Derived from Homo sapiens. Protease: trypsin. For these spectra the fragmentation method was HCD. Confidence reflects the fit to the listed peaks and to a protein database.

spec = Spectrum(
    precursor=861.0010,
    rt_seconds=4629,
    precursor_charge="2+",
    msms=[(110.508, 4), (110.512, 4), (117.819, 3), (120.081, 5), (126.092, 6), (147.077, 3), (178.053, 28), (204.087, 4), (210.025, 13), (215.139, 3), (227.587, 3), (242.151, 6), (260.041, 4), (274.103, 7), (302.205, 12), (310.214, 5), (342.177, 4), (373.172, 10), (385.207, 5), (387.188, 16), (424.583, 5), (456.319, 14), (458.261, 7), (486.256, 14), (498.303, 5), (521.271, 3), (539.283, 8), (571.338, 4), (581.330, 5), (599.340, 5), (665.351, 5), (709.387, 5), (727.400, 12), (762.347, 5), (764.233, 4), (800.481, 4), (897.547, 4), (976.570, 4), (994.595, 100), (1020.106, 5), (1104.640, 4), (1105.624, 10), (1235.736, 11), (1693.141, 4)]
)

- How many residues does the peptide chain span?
  Residues: 17.

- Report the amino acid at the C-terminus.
  Lysine, written K.

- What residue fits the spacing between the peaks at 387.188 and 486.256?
  The residue matching the gap of 99.068 is valine (V), residue mass 99.068.

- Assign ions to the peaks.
  994.60: y10; 387.19: b4; 456.32: y4; 486.26: b5; 727.40: b7; 1235.74: y12; 1105.62: y11-NH3; 373.17: int. TGDV; 539.28: int. PPGTSV; 458.26: a5; 274.10: int. TGD; 242.15: int. LQ; 385.21: int. GDVL; 310.21: int. VPI; 581.33: b6-H2O; 709.39: b7-H2O; 599.34: b6; 897.55: y9; 800.48: y8; 1104.64: y11-H2O; 215.14: b2

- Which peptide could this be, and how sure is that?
  LTGDVLQPPGTSVPIVK, 99%

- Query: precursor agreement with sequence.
  m/z calculated: 860.9958. Resulting error: +6.0 ppm.

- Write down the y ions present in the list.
  y4, y8, y9, y10 and y12.